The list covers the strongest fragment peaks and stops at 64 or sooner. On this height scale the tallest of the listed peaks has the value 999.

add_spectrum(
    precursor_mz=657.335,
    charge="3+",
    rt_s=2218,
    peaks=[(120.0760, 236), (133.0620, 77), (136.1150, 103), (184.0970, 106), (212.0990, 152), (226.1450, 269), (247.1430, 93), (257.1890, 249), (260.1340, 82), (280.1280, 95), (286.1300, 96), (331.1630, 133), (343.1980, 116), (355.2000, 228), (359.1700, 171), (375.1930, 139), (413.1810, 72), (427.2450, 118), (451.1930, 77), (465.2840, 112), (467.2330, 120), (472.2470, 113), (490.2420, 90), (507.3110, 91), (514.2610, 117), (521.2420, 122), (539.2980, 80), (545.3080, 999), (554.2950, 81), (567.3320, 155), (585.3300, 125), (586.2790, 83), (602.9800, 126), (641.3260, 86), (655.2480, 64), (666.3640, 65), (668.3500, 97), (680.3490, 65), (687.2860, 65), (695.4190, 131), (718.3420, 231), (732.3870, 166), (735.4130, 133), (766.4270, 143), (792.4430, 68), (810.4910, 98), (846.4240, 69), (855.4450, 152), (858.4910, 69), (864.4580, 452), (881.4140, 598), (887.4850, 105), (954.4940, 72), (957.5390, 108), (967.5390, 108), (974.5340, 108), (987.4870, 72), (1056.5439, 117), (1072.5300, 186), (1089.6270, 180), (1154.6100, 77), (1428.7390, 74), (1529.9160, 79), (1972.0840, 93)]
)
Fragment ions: 133.0620: y1 +N, 280.1280: y2 +F, 507.3110: y4 +KV, 735.4130: y6 +LD, 864.4580: y7 +E, 1089.6270: y9 +PK, 545.3080: y9^2, 668.3500: y11^2 +MD, 855.4450: y14^2 +NFI, 602.9800: y15^3 +P, 881.4140: b7, 732.3870: b12^2, 846.4240: y7-18, 974.5340: y8-18, 343.1980: internal DKV, 355.2000: internal PKE, 718.3420: internal PNFIMD
Match: YPNFIMDPKELDKVFN
Est. probability: 99%
Modifications: none; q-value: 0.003; Source protein: Endothelin-converting enzyme 1 (ECE1, P42892); Position in protein: 506-521; Taxon: Homo sapiens; Measured neutral mass: 1968.983 Da

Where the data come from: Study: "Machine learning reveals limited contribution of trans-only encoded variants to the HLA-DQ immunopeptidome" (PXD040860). Sample organism: Homo sapiens. The analysis was done without digesting the sample with a protease. The spectra were recorded on TripleTOF 5600.